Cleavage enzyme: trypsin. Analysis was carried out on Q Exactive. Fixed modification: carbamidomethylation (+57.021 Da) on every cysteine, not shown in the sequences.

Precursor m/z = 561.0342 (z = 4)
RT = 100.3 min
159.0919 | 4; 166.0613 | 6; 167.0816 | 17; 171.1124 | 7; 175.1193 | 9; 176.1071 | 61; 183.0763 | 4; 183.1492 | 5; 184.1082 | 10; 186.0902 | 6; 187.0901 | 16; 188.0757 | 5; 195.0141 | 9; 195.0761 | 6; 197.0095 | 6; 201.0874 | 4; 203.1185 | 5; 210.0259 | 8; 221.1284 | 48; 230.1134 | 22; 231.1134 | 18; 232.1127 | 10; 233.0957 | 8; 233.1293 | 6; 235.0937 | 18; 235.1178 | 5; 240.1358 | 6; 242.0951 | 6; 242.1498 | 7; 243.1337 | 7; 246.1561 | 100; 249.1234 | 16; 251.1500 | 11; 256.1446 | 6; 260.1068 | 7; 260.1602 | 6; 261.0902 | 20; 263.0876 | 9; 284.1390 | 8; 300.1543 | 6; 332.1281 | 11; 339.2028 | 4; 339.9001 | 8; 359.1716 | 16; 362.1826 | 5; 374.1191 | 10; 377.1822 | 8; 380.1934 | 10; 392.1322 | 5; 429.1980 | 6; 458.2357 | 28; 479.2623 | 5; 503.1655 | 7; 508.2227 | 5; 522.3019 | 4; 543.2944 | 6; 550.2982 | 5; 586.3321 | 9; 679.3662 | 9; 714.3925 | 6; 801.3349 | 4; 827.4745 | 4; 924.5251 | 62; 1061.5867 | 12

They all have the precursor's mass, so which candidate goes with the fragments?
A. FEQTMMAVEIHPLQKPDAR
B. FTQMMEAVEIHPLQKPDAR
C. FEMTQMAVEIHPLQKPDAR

B
Counting the matched b and y ions gives 8 for A, 11 for B and 8 for C.

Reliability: 99%
Ion assignments: int AV (171.1124) | y1 (175.1193) | int EA-H2O (183.0763) | int EA (201.0874) | a2 (221.1284) | int TQ (230.1134) | b2-H2O (231.1134) | int QM-CO (232.1127) | int ME-CO (233.0957) | int MM-CO (235.0937) | int HP (235.1178) | int LQ (242.1498) | int EI (243.1337) | y2 (246.1561) | b2 (249.1234) | int IH (251.1500) | int QM (260.1068) | int ME (261.0902) | int MM (263.0876) | int EAV (300.1543) | int MEA (332.1281) | int PLQ (339.2028) | b3-H2O (359.1716) | int EIH-H2O (362.1826) | int MME-H2O (374.1191) | b3 (377.1822) | int EIH (380.1934) | int MME (392.1322) | int EAVE (429.1980) | y4 (458.2357) | int VEIH (479.2623) | b4 (508.2227) | y5 (586.3321) | y6 (714.3925) | y7 (827.4745) | y8 (924.5251) | y9 (1061.5867)